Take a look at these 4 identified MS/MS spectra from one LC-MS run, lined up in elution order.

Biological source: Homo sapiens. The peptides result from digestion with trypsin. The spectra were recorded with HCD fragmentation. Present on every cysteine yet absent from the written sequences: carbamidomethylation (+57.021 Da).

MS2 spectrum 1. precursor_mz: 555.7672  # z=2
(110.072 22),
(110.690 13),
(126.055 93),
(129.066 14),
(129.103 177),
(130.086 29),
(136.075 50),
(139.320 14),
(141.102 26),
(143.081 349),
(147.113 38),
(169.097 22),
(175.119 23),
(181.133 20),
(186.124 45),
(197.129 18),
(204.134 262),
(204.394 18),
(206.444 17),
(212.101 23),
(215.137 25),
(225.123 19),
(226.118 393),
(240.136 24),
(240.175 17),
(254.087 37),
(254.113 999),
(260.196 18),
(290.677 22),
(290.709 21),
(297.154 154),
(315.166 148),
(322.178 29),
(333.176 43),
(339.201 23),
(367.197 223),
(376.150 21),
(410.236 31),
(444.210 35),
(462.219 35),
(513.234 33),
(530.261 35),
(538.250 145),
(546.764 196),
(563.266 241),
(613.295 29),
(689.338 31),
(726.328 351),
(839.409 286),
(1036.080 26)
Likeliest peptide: [+42.0106]-TQIYTEEGK
Chance of being right: 0.99
Mass error: -3.8 ppm | Cleavages seen: 7 of 8 | Measured neutral mass: 1109.520 Da
Assigned peaks: 147.11 (y1); 204.13 (y2); 333.18 (y3); 462.22 (y4); 563.27 (y5); 726.33 (y6); 839.41 (y7); 129.10 (y1-H2O); 130.09 (y1-NH3); 186.12 (y2-H2O); 315.17 (y3-H2O); 444.21 (y4-H2O); 254.11 (b2-H2O); 367.20 (b3-H2O); 530.26 (b4-H2O); 546.76 (precursor-H2O++); 136.08 (immonium Y)

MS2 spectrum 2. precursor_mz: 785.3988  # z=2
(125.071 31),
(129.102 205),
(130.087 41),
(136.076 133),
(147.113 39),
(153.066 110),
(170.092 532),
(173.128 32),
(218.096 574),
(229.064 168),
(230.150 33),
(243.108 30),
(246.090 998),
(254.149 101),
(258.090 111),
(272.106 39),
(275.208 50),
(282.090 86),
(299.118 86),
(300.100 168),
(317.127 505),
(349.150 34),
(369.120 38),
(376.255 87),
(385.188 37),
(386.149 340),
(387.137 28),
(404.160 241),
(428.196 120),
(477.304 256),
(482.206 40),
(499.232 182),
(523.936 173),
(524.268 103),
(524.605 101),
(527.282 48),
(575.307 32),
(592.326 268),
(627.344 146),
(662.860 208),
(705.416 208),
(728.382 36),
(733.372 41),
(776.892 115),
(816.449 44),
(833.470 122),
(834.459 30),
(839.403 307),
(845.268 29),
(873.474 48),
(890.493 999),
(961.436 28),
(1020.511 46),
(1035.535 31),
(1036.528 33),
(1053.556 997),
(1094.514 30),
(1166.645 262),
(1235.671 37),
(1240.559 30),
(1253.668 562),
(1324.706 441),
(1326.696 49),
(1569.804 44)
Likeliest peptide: NMASLYGQLDTTKK
Chance of being right: 0.99
Mass error: -2.4 ppm | Cleavages seen: 13 of 13 | Measured neutral mass: 1568.783 Da
Assigned peaks: 147.11 (y1); 275.21 (y2); 376.26 (y3); 477.30 (y4); 592.33 (y5); 705.42 (y6); 833.47 (y7); 890.49 (y8); 1053.56 (y9); 527.28 (y9++); 1166.65 (y10); 1253.67 (y11); 627.34 (y11++); 1324.71 (y12); 662.86 (y12++); 728.38 (y13++); 246.09 (b2); 317.13 (b3); 404.16 (b4); 129.10 (y1-H2O); 130.09 (y1-NH3); 575.31 (y5-NH3); 816.45 (y7-NH3); 873.47 (y8-NH3); 1035.54 (y9-H2O); 1036.53 (y9-NH3); 1235.67 (y11-H2O); 229.06 (b2-NH3); 299.12 (b3-H2O); 300.10 (b3-NH3); 386.15 (b4-H2O); 387.14 (b4-NH3); 499.23 (b5-H2O); 961.44 (b9-NH3); 218.10 (a2); 776.89 (precursor-NH3++); 230.15 (TK internal); 349.15 (YGQ internal); 136.08 (immonium Y)

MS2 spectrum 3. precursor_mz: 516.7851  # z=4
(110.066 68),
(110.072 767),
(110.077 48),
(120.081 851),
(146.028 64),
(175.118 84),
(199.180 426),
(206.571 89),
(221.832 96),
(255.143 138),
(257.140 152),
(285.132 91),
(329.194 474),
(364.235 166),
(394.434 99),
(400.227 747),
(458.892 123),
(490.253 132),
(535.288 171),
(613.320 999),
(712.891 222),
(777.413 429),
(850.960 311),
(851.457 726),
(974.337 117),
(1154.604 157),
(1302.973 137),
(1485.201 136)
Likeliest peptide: IIHFEIKDRFAFFAGPR
Chance of being right: 0.90
Mass error: +0.4 ppm | Cleavages seen: 7 of 16 | Measured neutral mass: 2063.111 Da
Assigned peaks: 175.12 (y1); 329.19 (y3); 400.23 (y4); 712.89 (y12++); 777.41 (y13++); 850.96 (y14++); 613.32 (y15+++); 364.24 (b3); 255.14 (y2-NH3); 199.18 (a2); 257.14 (HF-CO internal); 285.13 (HF internal); 110.07 (immonium H); 120.08 (immonium F)

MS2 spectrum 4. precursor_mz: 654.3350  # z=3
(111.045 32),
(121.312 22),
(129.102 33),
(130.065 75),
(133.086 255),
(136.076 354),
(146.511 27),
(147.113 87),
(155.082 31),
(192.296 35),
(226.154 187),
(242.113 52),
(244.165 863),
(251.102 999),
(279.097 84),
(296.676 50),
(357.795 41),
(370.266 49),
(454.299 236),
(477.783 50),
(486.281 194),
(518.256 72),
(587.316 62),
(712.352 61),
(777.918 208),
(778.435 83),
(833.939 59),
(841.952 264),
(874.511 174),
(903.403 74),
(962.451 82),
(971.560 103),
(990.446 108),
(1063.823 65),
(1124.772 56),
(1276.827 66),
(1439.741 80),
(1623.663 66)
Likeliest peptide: N[+0.9840]YQGRPWSPGSYLPIPK
Chance of being right: 0.99
Mass error: -0.6 ppm | Cleavages seen: 8 of 16 | Measured neutral mass: 1959.983 Da
Assigned peaks: 147.11 (y1); 244.17 (y2); 454.30 (y4); 874.51 (y8); 971.56 (y9); 486.28 (y9++); 777.92 (y14++); 841.95 (y15++); 279.10 (b2); 903.40 (b7); 990.45 (b8); 129.10 (y1-H2O); 226.15 (y2-H2O); 251.10 (a2); 962.45 (a8); 155.08 (PG internal); 242.11 (SPG internal); 136.08 (immonium Y)